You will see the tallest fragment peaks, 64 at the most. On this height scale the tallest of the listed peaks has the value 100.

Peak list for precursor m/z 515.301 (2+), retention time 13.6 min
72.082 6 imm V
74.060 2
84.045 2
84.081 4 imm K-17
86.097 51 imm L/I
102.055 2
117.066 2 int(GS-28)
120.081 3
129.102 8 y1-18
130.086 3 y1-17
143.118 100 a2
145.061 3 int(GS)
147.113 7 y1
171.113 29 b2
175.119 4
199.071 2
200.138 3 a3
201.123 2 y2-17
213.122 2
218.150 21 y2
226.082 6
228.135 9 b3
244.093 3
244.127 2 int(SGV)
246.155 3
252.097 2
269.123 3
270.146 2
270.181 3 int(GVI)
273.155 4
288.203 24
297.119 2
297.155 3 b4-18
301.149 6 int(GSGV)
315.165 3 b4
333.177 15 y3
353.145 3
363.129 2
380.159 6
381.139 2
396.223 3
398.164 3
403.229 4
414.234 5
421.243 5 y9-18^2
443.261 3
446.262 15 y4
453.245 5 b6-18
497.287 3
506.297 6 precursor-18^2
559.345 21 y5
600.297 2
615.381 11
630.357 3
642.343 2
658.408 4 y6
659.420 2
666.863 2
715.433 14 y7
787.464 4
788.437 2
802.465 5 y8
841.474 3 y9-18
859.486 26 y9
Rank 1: GLGSGVIIDAK
Confidence: 99%
Mods: none
Elemental formula: C45H80N12O15
Matched intensity: 75%
Backbone bonds with an ion: 9 of 10
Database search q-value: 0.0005

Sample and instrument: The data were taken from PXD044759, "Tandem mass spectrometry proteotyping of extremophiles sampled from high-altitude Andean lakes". Cells grown in liquid culture; proteins loaded on SP3 beads, reduced, alkylated and trypsin-digested; peptides analysed by shotgun LC-MS/MS on a Q Exactive HF. The sample: organism: unclassified Chromatiaceae bacterium; strain: isolate SS13; material: cells. Proteolysis was carried out with trypsin. Data acquired on Q Exactive HF.